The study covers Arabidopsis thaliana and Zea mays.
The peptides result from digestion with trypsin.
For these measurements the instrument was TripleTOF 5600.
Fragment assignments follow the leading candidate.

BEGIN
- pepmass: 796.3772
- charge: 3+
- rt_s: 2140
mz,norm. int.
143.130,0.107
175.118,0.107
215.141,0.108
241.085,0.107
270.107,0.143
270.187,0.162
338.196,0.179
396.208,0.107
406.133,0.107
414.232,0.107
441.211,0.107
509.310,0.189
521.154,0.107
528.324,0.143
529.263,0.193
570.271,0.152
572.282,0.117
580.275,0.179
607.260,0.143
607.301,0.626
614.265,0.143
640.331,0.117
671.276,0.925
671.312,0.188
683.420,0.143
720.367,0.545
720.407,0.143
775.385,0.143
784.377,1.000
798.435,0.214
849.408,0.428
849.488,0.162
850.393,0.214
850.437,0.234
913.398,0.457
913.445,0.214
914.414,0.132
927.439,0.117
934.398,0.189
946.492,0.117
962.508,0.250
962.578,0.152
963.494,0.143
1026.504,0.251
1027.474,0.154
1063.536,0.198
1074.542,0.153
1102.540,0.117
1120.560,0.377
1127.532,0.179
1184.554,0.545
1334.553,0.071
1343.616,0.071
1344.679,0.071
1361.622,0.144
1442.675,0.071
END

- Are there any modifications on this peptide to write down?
  Yes. Mods: oxidation on M9 and oxidation on M18.

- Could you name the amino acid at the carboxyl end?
  Arginine, written R.

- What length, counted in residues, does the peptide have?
  Number of residues: 21.

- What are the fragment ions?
  175.118 y1; 215.141 int(TL); 270.187 b3; 406.133 int(M[Oxidation]EE); 414.232 int(VKEG); 509.310 b5-H2O; 521.154 int(DM[Oxidation]EE); 529.263 b10-NH3(2+); 614.265 y4; 671.276 y5; 683.420 b7; 720.367 y6-CH4SO; 784.377 y6; 798.435 b8; 849.408 y7-CH4SO; 850.393 b16-NH3(2+); 913.398 y7; 914.414 y7+i; 927.439 b9-H2O; 962.508 y8-CH4SO; 1026.504 y8; 1063.536 y9-CH4SO; 1074.542 b10; 1120.560 y10-CH4SO; 1127.532 y9; 1184.554 y10; 1343.616 b13-H2O; 1361.622 b13; 1442.675 y12

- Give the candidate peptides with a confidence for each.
  GLVKEGVDM[Oxidation]EEGTLEIGM[Oxidation]EYR
Confidence in the match: confident

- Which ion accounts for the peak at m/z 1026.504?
  m/z 1026.504: y8, the last 8 residues (LEIGMEYR), charge 1+.

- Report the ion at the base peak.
  That peak, m/z 784.377, is y6: the last 6 residues (IGMEYR), charge 1+.

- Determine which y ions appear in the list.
  y1, y4, y5, y6, y7, y8, y9, y10 and y12.